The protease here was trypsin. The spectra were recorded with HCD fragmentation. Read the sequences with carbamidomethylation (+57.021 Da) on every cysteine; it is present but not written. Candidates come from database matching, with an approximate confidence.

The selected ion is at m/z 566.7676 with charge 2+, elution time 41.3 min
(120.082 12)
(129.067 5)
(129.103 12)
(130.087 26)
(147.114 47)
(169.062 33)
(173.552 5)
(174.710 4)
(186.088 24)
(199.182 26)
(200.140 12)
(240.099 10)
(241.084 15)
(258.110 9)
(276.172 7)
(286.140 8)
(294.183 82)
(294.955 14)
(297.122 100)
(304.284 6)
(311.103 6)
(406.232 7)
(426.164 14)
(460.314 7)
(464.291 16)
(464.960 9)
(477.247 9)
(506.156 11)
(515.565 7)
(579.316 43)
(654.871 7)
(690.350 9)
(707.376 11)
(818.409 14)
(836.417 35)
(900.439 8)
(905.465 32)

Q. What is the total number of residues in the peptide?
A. It has 10 residues.

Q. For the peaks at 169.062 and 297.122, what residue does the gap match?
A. That is a gap of 128.060, so it matches glutamine (Q) (residue mass 128.059).

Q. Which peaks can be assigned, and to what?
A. y1 +K (147.114) | y2 +F (294.183) | y4 +GI (464.291) | y5 +D (579.316) | y6 +Q (707.376) | y7 +E (836.417) | b2 +[Gln->pyro-Glu]-QG (169.062) | b3 +Q (297.122) | b4 +E (426.164) | y1-H2O (129.103) | y1-NH3 (130.087) | y2-H2O (276.172) | y6-NH3 (690.350) | y7-H2O (818.409) | int(GQ) (186.088) | int(QE-H2O) (240.099) | int(QE) (258.110) | int(DGI) (286.140) | imm F (120.082)

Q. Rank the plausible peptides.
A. [Gln->pyro-Glu]-QGQEQDGIFK, probability 99%